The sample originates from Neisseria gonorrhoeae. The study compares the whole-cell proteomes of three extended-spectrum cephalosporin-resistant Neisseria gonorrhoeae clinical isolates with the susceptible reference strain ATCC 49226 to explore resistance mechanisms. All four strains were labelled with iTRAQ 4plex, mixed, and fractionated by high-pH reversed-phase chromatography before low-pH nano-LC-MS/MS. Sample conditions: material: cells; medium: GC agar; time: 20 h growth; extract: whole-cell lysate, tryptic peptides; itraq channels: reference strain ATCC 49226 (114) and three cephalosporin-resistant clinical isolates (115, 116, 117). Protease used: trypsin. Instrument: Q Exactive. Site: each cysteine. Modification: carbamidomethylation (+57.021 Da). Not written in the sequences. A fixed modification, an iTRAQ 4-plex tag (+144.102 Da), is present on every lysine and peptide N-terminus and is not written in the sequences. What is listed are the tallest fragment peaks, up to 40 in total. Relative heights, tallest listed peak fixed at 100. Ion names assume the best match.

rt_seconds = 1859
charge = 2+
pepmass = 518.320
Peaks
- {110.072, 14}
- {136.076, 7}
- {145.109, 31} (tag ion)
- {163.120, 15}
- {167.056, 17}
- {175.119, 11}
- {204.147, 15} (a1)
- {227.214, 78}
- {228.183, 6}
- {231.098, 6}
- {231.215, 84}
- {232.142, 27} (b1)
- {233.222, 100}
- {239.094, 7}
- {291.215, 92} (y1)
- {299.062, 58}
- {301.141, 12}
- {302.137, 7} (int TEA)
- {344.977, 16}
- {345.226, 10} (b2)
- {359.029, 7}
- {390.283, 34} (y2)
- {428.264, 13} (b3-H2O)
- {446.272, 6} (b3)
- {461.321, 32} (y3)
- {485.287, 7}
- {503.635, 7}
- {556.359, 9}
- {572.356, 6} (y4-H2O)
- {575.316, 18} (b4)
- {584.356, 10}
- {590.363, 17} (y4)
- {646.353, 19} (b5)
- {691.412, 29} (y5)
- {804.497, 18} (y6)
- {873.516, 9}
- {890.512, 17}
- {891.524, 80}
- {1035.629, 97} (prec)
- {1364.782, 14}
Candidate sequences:
#1 SLTEAVK [99%]
Elemental formula: C40[13C]6H82N10[15N]2O14 | Theoretical neutral mass: 1034.6215 Da | Order not fixed by the main ion series: none